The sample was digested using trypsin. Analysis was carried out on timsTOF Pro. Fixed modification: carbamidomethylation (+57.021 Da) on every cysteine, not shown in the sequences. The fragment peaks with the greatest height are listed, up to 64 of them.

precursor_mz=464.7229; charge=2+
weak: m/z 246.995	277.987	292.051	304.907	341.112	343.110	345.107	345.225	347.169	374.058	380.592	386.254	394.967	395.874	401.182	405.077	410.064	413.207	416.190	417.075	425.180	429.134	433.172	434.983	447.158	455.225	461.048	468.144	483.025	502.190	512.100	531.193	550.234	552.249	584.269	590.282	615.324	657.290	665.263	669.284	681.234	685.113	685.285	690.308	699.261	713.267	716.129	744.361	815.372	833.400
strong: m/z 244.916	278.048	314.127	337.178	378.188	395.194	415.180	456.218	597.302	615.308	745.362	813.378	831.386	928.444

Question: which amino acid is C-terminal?
The residue is lysine (K).

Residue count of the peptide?
It has 8 residues.

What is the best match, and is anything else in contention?
PSETTEHK
Assignment confidence: very strong, 99%

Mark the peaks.
413.207 -> y3, 415.180 -> b4, 416.190 -> y7^2, 597.302 -> y5-H2O, 615.308 -> y5, 744.361 -> y6, 813.378 -> y7-H2O, 831.386 -> y7